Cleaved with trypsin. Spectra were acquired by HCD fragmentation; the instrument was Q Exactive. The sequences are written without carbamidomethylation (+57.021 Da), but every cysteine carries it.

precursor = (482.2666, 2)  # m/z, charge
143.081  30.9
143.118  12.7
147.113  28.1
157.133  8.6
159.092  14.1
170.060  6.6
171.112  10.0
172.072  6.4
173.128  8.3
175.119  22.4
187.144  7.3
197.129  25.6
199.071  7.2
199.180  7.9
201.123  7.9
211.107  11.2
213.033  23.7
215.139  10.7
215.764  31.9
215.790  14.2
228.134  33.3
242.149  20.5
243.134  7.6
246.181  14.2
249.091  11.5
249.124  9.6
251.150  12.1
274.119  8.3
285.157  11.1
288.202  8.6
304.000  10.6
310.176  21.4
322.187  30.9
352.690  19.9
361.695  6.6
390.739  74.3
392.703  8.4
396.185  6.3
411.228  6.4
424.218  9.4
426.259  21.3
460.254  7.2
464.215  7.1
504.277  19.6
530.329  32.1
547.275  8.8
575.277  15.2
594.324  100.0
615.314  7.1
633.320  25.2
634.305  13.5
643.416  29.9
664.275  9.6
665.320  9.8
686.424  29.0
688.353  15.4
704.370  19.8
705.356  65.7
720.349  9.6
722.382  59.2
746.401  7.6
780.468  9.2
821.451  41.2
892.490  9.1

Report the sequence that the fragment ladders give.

A precursor at m/z 482.2666 with charge 2+ means a neutral mass of 962.519 Da.

y ladder as read from the C-terminus, with water plus a proton (19.018) as the base:
y1 147.113: +128.095 = K
y2 310.176: +163.063 = Y
y3 424.218: +114.042 = N
y5 594.324: +170.106 = a gap that may be A + V, or G + L/I (this step gives no order)
y6 722.382: +128.058 = Q
y7 821.451: +99.069 = V
y8 892.490: +71.039 = A
From the end of the y ladder to the whole peptide (MH+): 71.04 = A

Here is the b series, read from the N-terminus and starting from a proton (1.007):
b2 143.081: +142.074 = a mass that would fit A + A
b3 242.149: +99.068 = V

From these steps alone: AAVQ[170.106 Da]NYK.

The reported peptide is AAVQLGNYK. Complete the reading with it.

- LG: calculated 170.106, observed 170.106
Total: 962.519 Da calculated, 962.519 Da from the precursor.

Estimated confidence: 99%
Ions assigned:
- 143.081: b2
- 147.113: y1
- 242.149: b3
- 285.157: internal-LGN
- 310.176: y2
- 361.695: y6²⁺
- 411.228: y7²⁺
- 424.218: y3
- 464.215: y4-NH3
- 594.324: y5
- 705.356: y6-NH3
- 722.382: y6
- 821.451: y7
- 892.490: y8
Probable co-eluting peptide: LAHLGVQVK [z=2] - y2 246.181, b3 322.187, y5 530.329, y6 643.416, y7 780.468